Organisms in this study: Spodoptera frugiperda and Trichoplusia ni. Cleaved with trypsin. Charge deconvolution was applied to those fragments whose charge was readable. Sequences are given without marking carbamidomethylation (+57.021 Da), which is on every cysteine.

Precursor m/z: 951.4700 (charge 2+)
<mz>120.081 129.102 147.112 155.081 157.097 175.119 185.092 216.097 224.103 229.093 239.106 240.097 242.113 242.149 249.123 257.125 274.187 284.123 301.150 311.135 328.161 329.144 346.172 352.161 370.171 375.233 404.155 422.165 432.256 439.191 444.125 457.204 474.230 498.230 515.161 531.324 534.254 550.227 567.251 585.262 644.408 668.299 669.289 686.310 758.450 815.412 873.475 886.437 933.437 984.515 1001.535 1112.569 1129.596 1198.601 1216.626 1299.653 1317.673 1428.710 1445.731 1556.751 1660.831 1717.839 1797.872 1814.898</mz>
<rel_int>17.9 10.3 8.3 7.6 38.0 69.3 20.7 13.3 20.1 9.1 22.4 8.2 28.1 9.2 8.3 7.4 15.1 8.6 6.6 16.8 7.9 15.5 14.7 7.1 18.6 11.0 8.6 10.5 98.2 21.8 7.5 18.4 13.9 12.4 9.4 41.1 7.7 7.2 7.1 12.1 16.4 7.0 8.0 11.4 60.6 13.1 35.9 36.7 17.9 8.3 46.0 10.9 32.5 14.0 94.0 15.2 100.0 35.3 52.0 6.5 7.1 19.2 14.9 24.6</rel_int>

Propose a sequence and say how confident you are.
* SPGSQQTSQQDNLVGTVR, 0.99

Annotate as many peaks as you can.
175.119 = y1 | 274.187 = y2 | 375.233 = y3 | 432.256 = y4 | 531.324 = y5 | 644.408 = y6 | 758.450 = y7 | 873.475 = y8 | 1001.535 = y9 | 1129.596 = y10 | 1216.626 = y11 | 1317.673 = y12 | 1445.731 = y13 | 1660.831 = y15 | 1717.839 = y16 | 1814.898 = y17 | 185.092 = b2 | 242.113 = b3 | 329.144 = b4 | 457.204 = b5 | 585.262 = b6 | 686.310 = b7 | 984.515 = y9-NH3 | 1112.569 = y10-NH3 | 1299.653 = y12-H2O | 1428.710 = y13-NH3 | 1556.751 = y14-NH3 | 1797.872 = y17-NH3 | 224.103 = b3-H2O | 311.135 = b4-H2O | 439.191 = b5-H2O | 567.251 = b6-H2O | 668.299 = b7-H2O | 669.289 = b7-NH3 | 157.097 = a2 | 301.150 = a4 | 155.081 = internal PG | 216.097 = internal SQ | 257.125 = internal QQ | 370.171 = internal PGSQ | 498.230 = internal PGSQQ